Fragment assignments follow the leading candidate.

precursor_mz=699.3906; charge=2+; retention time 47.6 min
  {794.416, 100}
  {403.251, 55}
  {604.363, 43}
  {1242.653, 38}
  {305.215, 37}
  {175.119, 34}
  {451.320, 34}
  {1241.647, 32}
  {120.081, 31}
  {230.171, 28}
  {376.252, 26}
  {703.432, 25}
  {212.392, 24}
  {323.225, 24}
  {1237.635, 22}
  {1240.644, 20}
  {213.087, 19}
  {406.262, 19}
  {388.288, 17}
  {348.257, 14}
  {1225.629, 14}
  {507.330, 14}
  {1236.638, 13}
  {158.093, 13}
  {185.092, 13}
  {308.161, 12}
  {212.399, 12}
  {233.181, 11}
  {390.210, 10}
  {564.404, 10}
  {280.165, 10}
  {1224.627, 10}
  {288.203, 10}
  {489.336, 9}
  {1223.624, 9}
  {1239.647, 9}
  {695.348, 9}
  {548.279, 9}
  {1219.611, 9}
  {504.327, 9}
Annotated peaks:
y1+ +R: 175.119
y4+ +GAS: 390.210
y6+ +GT: 548.279
y7+ +F: 695.348
y8+ +V: 794.416
b1+ +[+304.2071]-A: 376.252
b2+ +L: 489.336
b3+ +D: 604.363
b4+ +V: 703.432
y1-NH3+: 158.093
a1+: 348.257
imm. F: 120.081
intact tag: 305.215
Plausible peptides:
1) [+304.2071]-ALDVFGTGASR: 99%
Modifications: a TMTpro tag on the N-terminus
Elemental formula: C55[13C]7H101N15[15N]2O19
Calculated monoisotopic mass: 1396.7635 Da
Precursor error: +2.2 ppm
Share of listed intensity explained: 42%
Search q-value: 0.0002
Neutral mass: 1396.767 Da
Residues whose order the peaks leave open: G6-T7, G8-S10

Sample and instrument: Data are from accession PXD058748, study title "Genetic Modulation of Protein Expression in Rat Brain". Species sampled: Rattus norvegicus. Sample details: material: whole brain. Cleavage enzyme: trypsin. Acquired on Orbitrap Fusion with HCD.